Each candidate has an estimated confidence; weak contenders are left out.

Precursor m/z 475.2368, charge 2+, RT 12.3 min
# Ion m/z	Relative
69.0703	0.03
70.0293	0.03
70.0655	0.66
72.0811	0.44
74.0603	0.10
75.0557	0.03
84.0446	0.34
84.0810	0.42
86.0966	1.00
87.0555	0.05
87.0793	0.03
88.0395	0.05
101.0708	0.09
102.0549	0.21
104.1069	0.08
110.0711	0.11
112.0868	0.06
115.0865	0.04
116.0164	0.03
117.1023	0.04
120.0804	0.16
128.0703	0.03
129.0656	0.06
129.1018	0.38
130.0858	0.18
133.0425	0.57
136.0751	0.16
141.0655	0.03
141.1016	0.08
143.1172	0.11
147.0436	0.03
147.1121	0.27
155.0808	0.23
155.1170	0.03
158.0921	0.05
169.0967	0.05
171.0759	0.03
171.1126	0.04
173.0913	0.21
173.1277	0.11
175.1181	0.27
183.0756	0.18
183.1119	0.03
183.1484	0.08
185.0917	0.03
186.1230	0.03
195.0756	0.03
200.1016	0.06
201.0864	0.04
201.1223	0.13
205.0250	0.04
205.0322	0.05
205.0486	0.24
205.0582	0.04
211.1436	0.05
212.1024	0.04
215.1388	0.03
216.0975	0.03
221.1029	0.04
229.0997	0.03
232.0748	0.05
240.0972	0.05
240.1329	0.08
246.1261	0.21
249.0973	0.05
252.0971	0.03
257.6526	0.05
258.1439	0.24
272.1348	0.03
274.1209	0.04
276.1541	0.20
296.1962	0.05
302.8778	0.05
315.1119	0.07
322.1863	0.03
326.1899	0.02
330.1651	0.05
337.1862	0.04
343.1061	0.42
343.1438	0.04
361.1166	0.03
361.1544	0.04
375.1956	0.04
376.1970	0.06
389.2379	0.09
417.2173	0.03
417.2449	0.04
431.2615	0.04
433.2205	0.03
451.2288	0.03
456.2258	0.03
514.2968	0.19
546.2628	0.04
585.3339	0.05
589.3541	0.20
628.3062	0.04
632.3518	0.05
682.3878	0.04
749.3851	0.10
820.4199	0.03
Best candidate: EAC(cam)ISLEK
Confidence: confident, 99%
Mods: carbamidomethylation on C3; Formula: C39H68N10O15S; Theoretical neutral mass: 948.4586 Da; Precursor mass error: +0.4 ppm; Matched intensity: 47%; Bonds covered: 6 of 7; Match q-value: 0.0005; Species: Mus musculus; Precursor neutral mass: 948.459 Da; Residues whose order the peaks leave open: I4-S5
Peak assignments:
imm L/I: 86.10
imm C(cam): 133.04
imm K-17: 84.08
b_3-18: 343.11
y_1-18: 129.10
imm E-18: 84.04
y_1: 147.11
y_2-18: 258.14
a_2: 173.09
a_1: 102.05
y_2: 276.15
y_5: 589.35
y_1-17: 130.09
b_2-18: 183.08
y_6: 749.39
y_3: 389.24
int. SLE: 330.17
int. C(cam)IS-18: 343.14
int. C(cam)IS: 361.15
y_6(2+): 375.20
b_2: 201.09
b_3: 361.12
y_7: 820.42

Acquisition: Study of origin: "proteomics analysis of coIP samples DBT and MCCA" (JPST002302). The sample is from Mus musculus. Sample details: genotype: wild type; treatment: anti-MCCA antibody pull-down. Proteins were proteolysed with trypsin. The instrument in this experiment was Q Exactive; ions were fragmented by HCD.